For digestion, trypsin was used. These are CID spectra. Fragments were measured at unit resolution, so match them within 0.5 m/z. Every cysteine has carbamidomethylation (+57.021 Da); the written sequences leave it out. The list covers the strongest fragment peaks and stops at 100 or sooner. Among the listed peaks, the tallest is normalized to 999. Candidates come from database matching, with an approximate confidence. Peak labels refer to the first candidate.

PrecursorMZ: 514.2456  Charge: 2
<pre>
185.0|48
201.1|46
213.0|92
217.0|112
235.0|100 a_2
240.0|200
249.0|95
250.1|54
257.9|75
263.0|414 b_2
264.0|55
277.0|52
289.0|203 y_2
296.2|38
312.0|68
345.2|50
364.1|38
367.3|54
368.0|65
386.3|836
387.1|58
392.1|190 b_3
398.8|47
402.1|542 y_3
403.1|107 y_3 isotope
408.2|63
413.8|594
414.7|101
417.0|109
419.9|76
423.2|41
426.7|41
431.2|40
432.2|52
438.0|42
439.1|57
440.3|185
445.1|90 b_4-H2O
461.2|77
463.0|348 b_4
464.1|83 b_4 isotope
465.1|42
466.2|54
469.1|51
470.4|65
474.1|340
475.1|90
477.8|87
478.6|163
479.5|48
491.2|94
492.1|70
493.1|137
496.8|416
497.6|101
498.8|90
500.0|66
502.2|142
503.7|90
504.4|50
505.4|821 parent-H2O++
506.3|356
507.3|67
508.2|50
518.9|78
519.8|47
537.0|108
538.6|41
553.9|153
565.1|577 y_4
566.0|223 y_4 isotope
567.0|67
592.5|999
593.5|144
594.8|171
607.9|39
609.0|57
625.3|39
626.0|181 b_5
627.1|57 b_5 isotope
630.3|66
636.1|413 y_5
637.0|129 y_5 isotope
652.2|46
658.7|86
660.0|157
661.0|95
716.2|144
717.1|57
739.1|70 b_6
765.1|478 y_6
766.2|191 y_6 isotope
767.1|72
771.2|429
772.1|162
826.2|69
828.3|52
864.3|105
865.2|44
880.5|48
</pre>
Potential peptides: {"FDEAYINR": "99%"}
PTMs: none | Molecular formula: C46H66N12O15 | Theoretical neutral mass: 1026.4771 Da | Intensity explained: 35% | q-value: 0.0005 | Stretches of unproven order: F1-D2, N7-R8